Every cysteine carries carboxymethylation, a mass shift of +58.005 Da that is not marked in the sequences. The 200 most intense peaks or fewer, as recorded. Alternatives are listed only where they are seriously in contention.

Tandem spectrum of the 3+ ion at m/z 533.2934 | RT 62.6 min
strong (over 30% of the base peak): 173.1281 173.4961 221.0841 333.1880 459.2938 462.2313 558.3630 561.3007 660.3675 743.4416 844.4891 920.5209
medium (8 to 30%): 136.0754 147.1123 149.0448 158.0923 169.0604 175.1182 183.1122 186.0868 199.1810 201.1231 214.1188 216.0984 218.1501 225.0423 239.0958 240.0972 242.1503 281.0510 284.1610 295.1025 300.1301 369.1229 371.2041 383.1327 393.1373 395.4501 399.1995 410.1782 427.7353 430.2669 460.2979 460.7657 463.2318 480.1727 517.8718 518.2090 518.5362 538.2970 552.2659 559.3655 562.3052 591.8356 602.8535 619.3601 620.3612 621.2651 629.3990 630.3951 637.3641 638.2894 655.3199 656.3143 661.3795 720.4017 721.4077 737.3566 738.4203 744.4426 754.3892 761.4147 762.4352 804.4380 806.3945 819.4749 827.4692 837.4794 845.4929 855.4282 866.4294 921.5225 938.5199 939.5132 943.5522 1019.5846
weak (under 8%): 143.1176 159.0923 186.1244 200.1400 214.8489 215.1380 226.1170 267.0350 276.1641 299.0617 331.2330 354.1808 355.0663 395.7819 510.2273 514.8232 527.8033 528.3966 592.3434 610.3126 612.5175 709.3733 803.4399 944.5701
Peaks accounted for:
147.11 → y1
218.15 → y2
331.23 → y3
459.29 → y5
558.36 → y6
629.40 → y7
743.44 → y8
844.49 → y9
943.55 → y10
186.09 → b2
300.13 → b3
399.20 → b4
655.32 → b6
754.39 → b7
855.43 → b8
200.14 → y2-H2O
201.12 → y2-NH3
827.47 → y9-NH3
527.80 → y11-NH3++
591.84 → y12-NH3++
169.06 → b2-NH3
510.23 → b5-NH3
638.29 → b6-NH3
737.36 → b7-NH3
158.09 → a2
371.20 → a4
242.15 → internal-GAL
460.30 → y5 isotope
559.37 → y6 isotope
744.44 → y8 isotope
845.49 → y9 isotope
Best match: GQNVQQVTNAVGALAK
Confidence in the match: firm, 99%
Alternatives: none in contention
Chemical formula: C67H116N22O23
Explained intensity: 32%
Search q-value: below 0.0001
Neutral mass: 1596.858 Da

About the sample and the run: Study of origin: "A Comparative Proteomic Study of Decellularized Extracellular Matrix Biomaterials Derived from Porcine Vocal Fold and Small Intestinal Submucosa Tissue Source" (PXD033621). The biological material was derived from Sus scrofa. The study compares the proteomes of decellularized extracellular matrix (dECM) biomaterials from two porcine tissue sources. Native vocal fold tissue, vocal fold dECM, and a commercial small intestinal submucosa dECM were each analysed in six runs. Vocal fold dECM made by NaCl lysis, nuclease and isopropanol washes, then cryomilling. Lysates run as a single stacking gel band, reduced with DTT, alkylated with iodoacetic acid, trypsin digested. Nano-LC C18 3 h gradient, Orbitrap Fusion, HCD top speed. The sample: material: vocal fold; treatment: decellularized. The peptides come from proteins digested with trypsin. The peptides were measured on Orbitrap Fusion.